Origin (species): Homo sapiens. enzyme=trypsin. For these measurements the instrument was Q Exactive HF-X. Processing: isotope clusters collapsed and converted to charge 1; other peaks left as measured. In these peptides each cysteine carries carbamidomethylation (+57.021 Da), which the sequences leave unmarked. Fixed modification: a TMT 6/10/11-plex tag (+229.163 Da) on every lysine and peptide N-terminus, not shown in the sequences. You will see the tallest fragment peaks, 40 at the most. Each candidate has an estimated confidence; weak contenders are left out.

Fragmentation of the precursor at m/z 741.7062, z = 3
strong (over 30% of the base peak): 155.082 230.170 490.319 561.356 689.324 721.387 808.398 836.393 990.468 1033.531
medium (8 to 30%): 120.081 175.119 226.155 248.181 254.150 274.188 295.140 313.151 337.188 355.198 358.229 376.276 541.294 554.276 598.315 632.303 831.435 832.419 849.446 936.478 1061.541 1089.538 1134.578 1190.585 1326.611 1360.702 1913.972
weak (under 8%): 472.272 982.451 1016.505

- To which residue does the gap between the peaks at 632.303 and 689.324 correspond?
  With a residue mass of 57.021, glycine (G) matches the gap of 57.021.

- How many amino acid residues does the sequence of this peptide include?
  It has 16 residues.

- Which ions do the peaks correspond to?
  376.276 y1 +K
490.319 y2 +N
561.356 y3 +A
721.387 y4 +C
849.446 y5 +Q
936.478 y6 +S
1033.531 y7 +P
1134.578 y8 +T
358.229 b1 +Q
472.272 b2 +N
632.303 b3 +C
689.324 b4 +G
836.393 b5 +F
990.468 b7 +PG
1089.538 b8 +V
1190.585 b9 +T
832.419 y5-NH3
1016.505 y7-NH3
808.398 a5
1061.541 a8
155.082 internal-PG
254.150 internal-PGV
295.140 internal-PSQ-H2O
313.151 internal-PSQ
355.198 internal-PGVT
120.081 imm F
230.170 intact tag

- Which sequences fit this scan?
  QNCGFPGVTPSQCANK
Assignment confidence: near certain, 99%